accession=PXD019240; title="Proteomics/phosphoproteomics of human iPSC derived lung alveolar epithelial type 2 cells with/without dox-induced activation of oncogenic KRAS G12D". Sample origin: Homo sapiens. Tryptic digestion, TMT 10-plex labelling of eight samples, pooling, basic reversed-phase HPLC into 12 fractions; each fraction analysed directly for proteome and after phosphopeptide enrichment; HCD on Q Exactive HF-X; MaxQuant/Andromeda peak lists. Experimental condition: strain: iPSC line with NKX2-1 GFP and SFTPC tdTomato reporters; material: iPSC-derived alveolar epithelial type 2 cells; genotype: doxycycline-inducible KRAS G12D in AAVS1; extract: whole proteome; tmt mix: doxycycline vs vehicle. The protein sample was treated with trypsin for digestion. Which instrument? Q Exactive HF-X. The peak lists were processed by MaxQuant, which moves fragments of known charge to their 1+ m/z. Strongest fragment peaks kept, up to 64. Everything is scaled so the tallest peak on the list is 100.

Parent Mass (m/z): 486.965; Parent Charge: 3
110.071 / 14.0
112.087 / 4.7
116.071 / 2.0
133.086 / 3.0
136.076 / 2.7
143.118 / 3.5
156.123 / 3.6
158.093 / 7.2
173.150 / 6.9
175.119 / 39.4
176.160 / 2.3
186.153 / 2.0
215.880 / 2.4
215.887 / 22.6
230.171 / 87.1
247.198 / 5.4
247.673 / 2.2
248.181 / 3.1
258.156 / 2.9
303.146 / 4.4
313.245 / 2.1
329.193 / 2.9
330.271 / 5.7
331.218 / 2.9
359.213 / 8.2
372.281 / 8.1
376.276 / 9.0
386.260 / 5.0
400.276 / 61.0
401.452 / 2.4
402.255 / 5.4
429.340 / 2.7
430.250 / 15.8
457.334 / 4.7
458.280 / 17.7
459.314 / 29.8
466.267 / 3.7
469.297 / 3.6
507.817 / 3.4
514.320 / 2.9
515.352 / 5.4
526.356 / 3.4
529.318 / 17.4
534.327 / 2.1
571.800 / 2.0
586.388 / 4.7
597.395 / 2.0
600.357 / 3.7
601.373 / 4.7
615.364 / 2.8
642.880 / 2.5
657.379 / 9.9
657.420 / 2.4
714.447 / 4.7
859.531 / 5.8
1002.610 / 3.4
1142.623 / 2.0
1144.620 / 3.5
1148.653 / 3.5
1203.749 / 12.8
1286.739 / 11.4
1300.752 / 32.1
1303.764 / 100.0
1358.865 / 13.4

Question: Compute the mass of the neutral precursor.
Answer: Subtract 1.00728 from the m/z and multiply the result by 3: 1457.873 Da.

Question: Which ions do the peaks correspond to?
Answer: 175.12: y1 +R, 859.53: y7, 458.28: b1 +(tmt)-K(succ), 529.32: b2 +A, 600.36: b3 +A, 657.38: b4 +G, 329.19: b4(2+), 158.09: y1-NH3, 515.35: y2-NH3, 586.39: y3-NH3, 657.42: y4-NH3, 714.45: y5-NH3, 112.09: immonium R-NH3, 230.17: whole tag

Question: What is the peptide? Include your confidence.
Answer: (tmt)-K(succ)AAGAGAAK(tmt)R (0.90)

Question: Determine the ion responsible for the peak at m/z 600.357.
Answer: m/z: 600.357 | Ion: b3 | Description: the first 3 residues (KAA), charge 1+

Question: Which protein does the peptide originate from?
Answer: Histone H1.5 (H1-5, P16401), residues 27 to 36.